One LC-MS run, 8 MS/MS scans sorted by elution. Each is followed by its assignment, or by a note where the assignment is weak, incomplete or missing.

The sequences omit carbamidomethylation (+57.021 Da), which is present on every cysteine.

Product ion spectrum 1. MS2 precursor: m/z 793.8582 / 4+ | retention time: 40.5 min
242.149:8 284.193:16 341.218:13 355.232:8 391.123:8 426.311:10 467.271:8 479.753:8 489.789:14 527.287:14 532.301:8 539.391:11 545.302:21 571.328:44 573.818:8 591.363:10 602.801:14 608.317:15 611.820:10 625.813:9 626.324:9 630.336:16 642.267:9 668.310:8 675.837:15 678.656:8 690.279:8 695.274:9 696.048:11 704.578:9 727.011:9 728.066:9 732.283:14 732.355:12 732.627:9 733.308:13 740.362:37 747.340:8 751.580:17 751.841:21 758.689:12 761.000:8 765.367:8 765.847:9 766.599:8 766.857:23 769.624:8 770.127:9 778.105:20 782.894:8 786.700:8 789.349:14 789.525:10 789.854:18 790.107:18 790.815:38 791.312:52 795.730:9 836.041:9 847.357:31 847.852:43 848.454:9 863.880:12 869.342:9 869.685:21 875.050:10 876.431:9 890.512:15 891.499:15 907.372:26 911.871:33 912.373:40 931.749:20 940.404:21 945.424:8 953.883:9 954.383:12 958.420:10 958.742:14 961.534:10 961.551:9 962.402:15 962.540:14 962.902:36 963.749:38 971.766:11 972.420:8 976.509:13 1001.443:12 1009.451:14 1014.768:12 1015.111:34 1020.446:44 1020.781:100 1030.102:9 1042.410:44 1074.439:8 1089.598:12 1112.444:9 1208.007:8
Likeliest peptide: LGLAVIHGEAQCTELDM(ox)DDGRHS(ph)PPMVK - secure, 98%
Organism: Homo sapiens | Stretches of unproven order: V5-I6, H7-E9, M17-S23, P24-V27
Fragment annotation: 1020.78 y27(3+) 13C | 791.31 y13(2+) 13C | 1020.45 y27(3+) | 571.33 y5 | 1042.41 y17(2+) | 847.85 y14(2+) 13C | 912.37 y15(2+) 13C | 963.75 y25(3+) | 790.82 y13(2+) | 740.36 b14(2+) | 911.87 y15(2+) | 847.36 y14(2+) | 545.30 b11(2+) | 284.19 b3 | 890.51 b9 | 962.40 y16(2+) | 675.84 b13(2+) | 1009.45 b27(3+) | 789.35 prec-18(4+) | 733.31 y12(2+) | 341.22 int GLAV | 954.38 y16-17(2+) 13C | 1001.44 y26(3+) | 1089.60 b11 | 869.34 y22(3+) | 953.88 y16-17(2+) | 695.27 y17(3+) | 961.55 b10 | 391.12 int CTE | 242.15 int GLA | 355.23 b4

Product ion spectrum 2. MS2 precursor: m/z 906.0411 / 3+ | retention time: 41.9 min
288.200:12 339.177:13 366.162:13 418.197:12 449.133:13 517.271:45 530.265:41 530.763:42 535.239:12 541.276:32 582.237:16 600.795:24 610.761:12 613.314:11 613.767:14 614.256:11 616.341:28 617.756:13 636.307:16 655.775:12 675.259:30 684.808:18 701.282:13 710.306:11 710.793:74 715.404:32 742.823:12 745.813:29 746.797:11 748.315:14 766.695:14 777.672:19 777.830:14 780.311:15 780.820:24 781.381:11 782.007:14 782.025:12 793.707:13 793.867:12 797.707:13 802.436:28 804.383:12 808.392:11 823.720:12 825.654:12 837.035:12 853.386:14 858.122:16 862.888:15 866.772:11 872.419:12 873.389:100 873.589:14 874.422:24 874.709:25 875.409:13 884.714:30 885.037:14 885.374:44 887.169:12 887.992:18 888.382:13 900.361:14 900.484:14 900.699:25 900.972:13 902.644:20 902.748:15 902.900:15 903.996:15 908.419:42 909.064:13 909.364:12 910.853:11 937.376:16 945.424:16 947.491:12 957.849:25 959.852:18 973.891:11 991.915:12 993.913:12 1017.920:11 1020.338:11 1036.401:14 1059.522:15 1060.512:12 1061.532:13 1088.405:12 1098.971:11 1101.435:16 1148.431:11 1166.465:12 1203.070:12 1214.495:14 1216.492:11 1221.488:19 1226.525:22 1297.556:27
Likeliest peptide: M(ox)KPPAACAGDM(ox)ADAAS(ph)PCSVVNDLR - secure, 99%
Organism: Homo sapiens | Stretches of unproven order: M1-A5, A6-A8, G9-M11, A12-D13, P17-C18, N22-D23, L24-R25
Fragment annotation: 873.39 prec-98(3+) | 517.27 y4 | 530.76 y9(2+) 13C | 530.27 y9(2+) | 541.28 b5 | 715.40 y6 | 884.71 prec-64(3+) | 745.81 b15(2+) | 616.34 y5 | 802.44 y7 | 1297.56 y11 | 900.70 prec-17(3+) 13C | 957.85 b18(2+) | 1226.53 y10 | 684.81 y12(2+) | 937.38 y17(2+) | 780.31 b16-98(2+) | 1059.52 y9 | 613.77 y10(2+) | 777.83 y14(2+) | 900.36 prec-17(3+) | 701.28 b14-18(2+) | 888.38 y17-98(2+) | 449.13 int DM(ox)AD | 288.20 y2 | 1216.49 b12-17 | 1148.43 b22-18(2+)

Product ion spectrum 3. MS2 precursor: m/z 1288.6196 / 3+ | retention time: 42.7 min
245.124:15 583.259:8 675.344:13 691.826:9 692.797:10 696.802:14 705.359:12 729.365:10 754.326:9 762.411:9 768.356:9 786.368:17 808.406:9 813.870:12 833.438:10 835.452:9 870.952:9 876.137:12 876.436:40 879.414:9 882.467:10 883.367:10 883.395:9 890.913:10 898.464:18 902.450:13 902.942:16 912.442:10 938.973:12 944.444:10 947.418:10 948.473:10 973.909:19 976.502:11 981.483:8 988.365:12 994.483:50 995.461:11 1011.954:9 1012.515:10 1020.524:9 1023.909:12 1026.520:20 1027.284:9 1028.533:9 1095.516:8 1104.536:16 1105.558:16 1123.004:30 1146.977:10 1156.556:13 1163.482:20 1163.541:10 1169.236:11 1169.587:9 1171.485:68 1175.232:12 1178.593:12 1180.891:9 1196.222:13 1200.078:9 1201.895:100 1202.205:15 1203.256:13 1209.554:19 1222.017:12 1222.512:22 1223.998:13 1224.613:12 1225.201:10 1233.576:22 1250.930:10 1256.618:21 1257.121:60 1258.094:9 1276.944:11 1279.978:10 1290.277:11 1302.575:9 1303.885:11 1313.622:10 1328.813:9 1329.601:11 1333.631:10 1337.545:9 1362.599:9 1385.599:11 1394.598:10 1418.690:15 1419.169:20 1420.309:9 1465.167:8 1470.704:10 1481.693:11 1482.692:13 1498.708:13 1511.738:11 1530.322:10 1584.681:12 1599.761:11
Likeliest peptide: IFPPETSASVAAT(ph)PPPSTASAPAAVNSSASADKPLSNM(ox)K - outside chance, 35%; or IFPPETSAS(ph)VAATPPPSTASAPAAVNSSASADKPLSNM(ox)K - outside chance, 10%; or IFPPETS(ph)ASVAATPPPSTASAPAAVNSSASADKPLSNM(ox)K - outside chance, 10%; or other - uncertain, 45%
Positional isomers that this scan does not fully resolve.
Fragment annotation (first sequence): 1201.90 y37(3+) | 1257.12 y26(2+) 13C | 1256.62 y26(2+) | 902.45 y18(2+) | 1224.61 y26-64(2+) | 705.36 y6 | 1333.63 y13-18 | 948.47 y8 | 912.44 b9-18 | 1250.93 y38(3+) | 981.48 y20(2+)

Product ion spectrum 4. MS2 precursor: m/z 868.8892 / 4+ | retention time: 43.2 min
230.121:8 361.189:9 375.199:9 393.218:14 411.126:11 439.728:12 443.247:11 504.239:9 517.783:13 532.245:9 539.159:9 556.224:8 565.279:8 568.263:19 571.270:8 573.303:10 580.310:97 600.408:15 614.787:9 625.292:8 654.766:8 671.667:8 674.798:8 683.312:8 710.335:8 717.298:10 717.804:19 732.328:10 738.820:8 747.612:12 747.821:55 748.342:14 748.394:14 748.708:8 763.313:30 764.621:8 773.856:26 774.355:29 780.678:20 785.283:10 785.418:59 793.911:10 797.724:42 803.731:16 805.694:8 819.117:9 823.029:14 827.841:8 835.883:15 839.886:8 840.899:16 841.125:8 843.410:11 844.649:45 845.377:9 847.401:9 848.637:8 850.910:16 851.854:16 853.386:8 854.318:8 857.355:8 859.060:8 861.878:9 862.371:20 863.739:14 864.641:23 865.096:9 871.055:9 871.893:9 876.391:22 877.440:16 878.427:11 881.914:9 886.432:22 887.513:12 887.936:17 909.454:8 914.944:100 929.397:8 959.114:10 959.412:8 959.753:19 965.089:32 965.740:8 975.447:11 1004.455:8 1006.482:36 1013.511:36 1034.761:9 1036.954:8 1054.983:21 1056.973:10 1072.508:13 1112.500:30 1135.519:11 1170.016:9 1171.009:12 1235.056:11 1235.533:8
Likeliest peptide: HTEVLPAEEENDS(ph)LGADGTHGAGAM(ox)ESAAGVLIK - probable, 90%
Organism: Homo sapiens | Stretches of unproven order: H1-L5, P6-A7, S13-L14, D17-A24, E26-A28, A29-K34
Fragment annotation: 914.94 y20(2+) | 580.31 b5 | 1006.48 b9 | 965.09 y29(3+) | 1112.50 y23(2+) | 774.36 b14-98(2+) 13C | 773.86 b14-98(2+) | 864.64 prec-17(4+) | 886.43 y19(2+) | 1054.98 y22(2+) | 568.26 b10(2+) | 877.44 b8 | 850.91 y18(2+) | 600.41 y6 | 748.39 b7 | 823.03 y25(3+) | 517.78 y10(2+) | 887.51 y9 | 1171.01 b24-98(2+) | 1135.52 b10 | 443.25 int TEVL | 717.30 b13-98(2+) | 573.30 y12-17(2+) | 556.22 int PAEEE | 625.29 b11(2+)

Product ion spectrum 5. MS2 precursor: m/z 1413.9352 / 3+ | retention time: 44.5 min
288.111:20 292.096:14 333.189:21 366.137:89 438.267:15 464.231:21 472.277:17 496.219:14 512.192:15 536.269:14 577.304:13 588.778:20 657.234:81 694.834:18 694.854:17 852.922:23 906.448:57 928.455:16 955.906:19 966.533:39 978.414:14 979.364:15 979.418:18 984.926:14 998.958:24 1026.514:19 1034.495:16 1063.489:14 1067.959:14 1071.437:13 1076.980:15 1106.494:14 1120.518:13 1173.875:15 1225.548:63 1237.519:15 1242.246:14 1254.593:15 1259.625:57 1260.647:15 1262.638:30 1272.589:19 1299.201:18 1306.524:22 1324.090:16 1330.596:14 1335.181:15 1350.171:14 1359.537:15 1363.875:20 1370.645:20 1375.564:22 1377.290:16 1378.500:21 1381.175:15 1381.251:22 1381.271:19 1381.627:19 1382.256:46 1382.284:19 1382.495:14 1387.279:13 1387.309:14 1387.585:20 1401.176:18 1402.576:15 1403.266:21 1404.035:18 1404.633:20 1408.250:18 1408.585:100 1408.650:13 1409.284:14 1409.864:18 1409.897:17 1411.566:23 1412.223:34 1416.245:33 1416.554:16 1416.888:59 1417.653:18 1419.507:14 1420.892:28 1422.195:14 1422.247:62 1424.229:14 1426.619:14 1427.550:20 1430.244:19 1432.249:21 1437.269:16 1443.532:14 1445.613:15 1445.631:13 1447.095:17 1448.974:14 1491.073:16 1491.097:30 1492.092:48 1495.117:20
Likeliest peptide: YGTELNQGDM(ox)KPPSYDSDEGNET(ph)EVQPQQNSQLMWK - outside chance, 20%; or YGTELNQGDM(ox)KPPSYDS(ph)DEGNETEVQPQQNSQLMWK - outside chance, 15%; or YGTELNQGDM(ox)KPPS(ph)YDSDEGNETEVQPQQNSQLMWK - outside chance, 15%; or YGTELNQGDM(ox)KPPSY(ph)DSDEGNETEVQPQQNSQLMWK - outside chance, 10%; or other - uncertain, 40%
Positional isomers that this scan does not fully resolve.
Fragment annotation (first sequence): 1259.63 y10 | 906.45 y7 | 1491.10 b26(2+) | 333.19 y2 | 464.23 y3 | 1370.65 y11-17 | 1381.27 prec-98(3+) | 1408.25 prec-17(3+) | 1034.50 y8 | 1445.61 y24(2+) | 978.41 b9

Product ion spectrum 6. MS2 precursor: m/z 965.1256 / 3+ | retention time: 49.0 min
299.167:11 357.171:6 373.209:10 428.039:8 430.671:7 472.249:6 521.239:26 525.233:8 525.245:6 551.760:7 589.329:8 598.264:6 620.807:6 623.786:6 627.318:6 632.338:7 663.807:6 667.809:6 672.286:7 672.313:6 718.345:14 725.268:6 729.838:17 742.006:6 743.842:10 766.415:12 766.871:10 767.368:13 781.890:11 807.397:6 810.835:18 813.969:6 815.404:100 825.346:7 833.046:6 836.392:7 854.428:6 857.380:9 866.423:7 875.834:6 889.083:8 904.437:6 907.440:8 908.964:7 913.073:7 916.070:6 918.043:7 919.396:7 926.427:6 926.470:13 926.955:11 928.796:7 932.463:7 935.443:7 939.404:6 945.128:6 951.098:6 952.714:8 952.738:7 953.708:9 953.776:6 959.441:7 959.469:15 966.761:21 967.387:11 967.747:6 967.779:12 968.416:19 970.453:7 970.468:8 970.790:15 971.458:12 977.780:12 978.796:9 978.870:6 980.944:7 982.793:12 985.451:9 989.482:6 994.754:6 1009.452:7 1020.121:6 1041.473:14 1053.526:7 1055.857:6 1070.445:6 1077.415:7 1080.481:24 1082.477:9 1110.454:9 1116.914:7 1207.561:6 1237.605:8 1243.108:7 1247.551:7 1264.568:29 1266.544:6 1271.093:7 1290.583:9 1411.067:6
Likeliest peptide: EVHDELEDLPSPPPPLSPPPTTS(ph)PHK - uncertain, 50%; or EVHDELEDLPSPPPPLSPPPT(ph)TSPHK - outside chance, 5%; or EVHDELEDLPSPPPPLSPPPTT(ph)SPHK - outside chance, 5%; or other - uncertain, 40%
Positional isomers that this scan does not fully resolve.
Fragment annotation (first sequence): 815.40 y15(2+) | 1264.57 b11 | 521.24 y9(2+) | 1080.48 b9 | 729.84 b13(2+) | 718.35 y13(2+) | 1041.47 y9 | 767.37 y14(2+) 13C | 766.42 y15-98(2+) | 967.39 b8 | 926.96 b17(2+) | 766.87 y14(2+) | 589.33 int PPPPLS | 889.08 y24(3+) | 907.44 y17(2+) | 959.44 prec-17(3+) | 932.46 prec-98(3+) | 939.40 a8 | 672.31 b12-18(2+) | 623.79 b11-18(2+) | 472.25 y9-98(2+)

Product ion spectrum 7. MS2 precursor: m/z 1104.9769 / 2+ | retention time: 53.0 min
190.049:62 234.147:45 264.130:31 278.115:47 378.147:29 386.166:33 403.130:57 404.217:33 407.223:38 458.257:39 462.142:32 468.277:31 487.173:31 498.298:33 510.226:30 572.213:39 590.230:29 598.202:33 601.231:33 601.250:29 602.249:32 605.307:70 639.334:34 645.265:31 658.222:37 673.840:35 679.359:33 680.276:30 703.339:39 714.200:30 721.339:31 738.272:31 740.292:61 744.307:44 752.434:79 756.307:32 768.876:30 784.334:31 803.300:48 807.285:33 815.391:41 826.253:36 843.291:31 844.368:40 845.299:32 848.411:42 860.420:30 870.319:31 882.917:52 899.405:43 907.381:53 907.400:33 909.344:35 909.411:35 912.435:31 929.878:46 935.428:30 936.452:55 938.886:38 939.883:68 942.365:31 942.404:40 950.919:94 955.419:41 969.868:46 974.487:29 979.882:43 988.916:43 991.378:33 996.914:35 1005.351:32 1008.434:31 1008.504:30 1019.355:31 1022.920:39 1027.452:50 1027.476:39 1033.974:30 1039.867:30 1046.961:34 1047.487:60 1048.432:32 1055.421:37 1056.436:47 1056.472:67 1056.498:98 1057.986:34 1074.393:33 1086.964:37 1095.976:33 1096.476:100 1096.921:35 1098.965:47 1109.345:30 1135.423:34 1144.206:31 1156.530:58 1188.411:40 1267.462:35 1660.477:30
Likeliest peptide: LPSPT(ph)S(ph)PFSSLSQDQAATSK - outside chance, 20%; or LPS(ph)PTS(ph)PFSSLSQDQAATSK - outside chance, 20%; or LPS(ph)PTSPFSS(ph)LSQDQAATSK - outside chance, 15%; or LPS(ph)PTSPFS(ph)SLSQDQAATSK - outside chance, 10%; or other - outside chance, 35%
Positional isomers that this scan does not fully resolve.
Fragment annotation (first sequence): 1096.48 prec-17(2+) | 950.92 y18-98(2+) | 234.15 y2 | 848.41 y8 | 1095.98 prec-18(2+) | 907.40 y17-98(2+) | 1074.39 b9 | 1048.43 y19(2+) | 645.27 b6-98 | 935.43 y9

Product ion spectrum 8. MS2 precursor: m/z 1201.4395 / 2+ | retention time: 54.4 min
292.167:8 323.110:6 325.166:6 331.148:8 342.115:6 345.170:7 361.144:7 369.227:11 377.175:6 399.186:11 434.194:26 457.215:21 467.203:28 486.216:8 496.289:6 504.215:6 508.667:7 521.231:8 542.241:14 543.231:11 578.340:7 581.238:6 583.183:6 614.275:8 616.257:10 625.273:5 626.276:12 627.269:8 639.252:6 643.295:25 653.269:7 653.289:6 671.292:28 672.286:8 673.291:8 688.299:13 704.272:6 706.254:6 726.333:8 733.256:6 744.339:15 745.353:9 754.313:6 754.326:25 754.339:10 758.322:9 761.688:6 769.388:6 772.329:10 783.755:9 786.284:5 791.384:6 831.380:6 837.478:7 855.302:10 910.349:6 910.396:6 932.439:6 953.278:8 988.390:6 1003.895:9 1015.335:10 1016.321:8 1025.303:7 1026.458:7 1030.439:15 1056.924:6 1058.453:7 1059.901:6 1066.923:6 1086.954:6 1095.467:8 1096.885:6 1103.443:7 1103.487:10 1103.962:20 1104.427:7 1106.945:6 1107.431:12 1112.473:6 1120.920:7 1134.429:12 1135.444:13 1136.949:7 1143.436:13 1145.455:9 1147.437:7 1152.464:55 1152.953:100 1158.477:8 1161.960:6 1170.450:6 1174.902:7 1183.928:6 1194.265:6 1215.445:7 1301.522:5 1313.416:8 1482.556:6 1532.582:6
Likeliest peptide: GPGSWWTSTESLCS(ph)NAS(ph)GDSR - favoured, 80%; or GPGSWWTSTESLCS(ph)NASGDS(ph)R - outside chance, 5%; or other - outside chance, 15%
Positional isomers that this scan does not fully resolve.
Organism: Homo sapiens
Fragment annotation (first sequence): 1152.46 prec-98(2+) | 467.20 b5-18 | 671.29 b6 | 434.19 y4 | 754.33 b7-18 | 643.30 a6 | 744.34 a7 | 688.30 y7-98 | 855.30 y8-98 | 772.33 b7 | 1015.34 y9-98 | 1158.48 b11-18 | 953.28 y8 | 1313.42 y11 | 1215.45 y11-98 | 1532.58 y14-98 | 583.18 y5-18 | 653.29 b6-18 | 910.35 y16-98(2+) | 377.18 y3 | 786.28 y7

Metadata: Source species: Homo sapiens. The sample was digested using trypsin. The instrument used was autoflex.